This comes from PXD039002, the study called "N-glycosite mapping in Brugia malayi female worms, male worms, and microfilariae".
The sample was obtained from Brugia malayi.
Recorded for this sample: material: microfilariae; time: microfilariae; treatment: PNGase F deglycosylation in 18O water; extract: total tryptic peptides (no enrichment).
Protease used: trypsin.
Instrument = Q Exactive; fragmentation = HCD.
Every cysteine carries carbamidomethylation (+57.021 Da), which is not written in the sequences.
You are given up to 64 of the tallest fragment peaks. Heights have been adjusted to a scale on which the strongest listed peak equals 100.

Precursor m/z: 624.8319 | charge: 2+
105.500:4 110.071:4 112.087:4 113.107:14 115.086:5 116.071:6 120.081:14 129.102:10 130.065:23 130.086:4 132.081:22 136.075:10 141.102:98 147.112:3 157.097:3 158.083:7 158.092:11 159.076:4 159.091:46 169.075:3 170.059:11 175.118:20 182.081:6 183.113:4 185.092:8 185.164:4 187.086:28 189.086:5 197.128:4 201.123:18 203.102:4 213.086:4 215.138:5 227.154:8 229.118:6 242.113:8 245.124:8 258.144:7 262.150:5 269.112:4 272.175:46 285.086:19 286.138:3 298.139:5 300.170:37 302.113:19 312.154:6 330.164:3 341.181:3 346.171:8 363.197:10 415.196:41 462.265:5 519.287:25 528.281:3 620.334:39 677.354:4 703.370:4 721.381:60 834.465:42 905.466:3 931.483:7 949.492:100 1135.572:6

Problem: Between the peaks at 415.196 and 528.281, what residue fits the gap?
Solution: For a gap of 113.085, the match is leucine or isoleucine (L/I), with residue mass 113.084.

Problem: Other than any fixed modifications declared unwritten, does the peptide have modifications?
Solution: Nope.

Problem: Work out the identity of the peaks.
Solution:
175.12 → y1
262.15 → y2
363.20 → y3
462.27 → y4
519.29 → y5
620.33 → y6
721.38 → y7
834.47 → y8
949.49 → y9
1135.57 → y10
300.17 → b2
415.20 → b3
528.28 → b4
158.09 → y1-NH3
245.12 → y2-NH3
346.17 → y3-NH3
703.37 → y7-H2O
931.48 → y9-H2O
272.18 → a2
129.10 → internal GV-CO
157.10 → internal GV
159.08 → internal TG
183.11 → internal VT-H2O
185.09 → internal TT-H2O
189.09 → internal TS
197.13 → internal LT-H2O
201.12 → internal VT
203.10 → internal TT
215.14 → internal LT
229.12 → internal DL
258.14 → internal TGV
302.11 → internal WD
312.15 → internal DLT-H2O
330.16 → internal DLT
112.09 → imm(R-NH3)
159.09 → imm(W)

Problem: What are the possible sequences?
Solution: LWDLTTGVTSR, probability 0.99